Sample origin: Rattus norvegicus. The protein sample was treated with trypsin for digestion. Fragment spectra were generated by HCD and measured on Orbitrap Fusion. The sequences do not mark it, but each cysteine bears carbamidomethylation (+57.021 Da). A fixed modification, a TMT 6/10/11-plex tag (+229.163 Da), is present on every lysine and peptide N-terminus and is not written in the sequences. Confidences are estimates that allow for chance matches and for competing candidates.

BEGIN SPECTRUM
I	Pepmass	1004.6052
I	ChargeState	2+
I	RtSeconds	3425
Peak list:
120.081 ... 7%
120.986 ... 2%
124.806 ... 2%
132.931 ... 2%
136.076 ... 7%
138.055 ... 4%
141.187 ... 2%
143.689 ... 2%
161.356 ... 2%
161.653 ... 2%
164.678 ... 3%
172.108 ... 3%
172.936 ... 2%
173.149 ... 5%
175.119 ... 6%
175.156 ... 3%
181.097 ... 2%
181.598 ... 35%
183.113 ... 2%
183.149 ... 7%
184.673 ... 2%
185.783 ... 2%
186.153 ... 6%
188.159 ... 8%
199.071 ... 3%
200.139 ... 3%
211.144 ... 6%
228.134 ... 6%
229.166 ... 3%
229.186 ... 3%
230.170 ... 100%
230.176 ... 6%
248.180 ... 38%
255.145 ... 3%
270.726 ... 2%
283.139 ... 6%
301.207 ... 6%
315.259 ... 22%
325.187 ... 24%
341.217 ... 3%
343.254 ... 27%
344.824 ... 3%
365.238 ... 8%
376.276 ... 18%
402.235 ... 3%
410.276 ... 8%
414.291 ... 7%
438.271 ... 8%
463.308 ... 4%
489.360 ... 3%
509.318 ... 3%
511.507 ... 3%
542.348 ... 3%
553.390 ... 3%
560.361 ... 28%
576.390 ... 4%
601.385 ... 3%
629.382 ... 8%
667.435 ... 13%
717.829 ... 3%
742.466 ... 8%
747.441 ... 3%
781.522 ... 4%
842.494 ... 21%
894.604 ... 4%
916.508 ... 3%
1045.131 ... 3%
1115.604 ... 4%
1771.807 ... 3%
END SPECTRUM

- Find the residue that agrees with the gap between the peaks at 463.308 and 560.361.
  The two peaks differ by 97.053; this matches proline (P), residue mass 97.053.

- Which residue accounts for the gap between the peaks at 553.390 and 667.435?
  With a residue mass of 114.043, asparagine (N) matches the gap of 114.045.

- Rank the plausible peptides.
  LPLNLICLPGQPSK, probability 0.99

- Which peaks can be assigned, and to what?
  230.170 -> tag ion; 283.139 -> internal-PGQ; 315.259 -> a1; 325.187 -> internal-PLN; 341.217 -> internal-LNL; 343.254 -> b1; 376.276 -> y1; 438.271 -> internal-PLNL; 463.308 -> y2; 542.348 -> y3-H2O; 553.390 -> b3; 560.361 -> y3; 667.435 -> b4; 842.494 -> y6; 1115.604 -> y8

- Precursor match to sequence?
  Theory gives m/z 1004.6051; the error is then +0.1 ppm.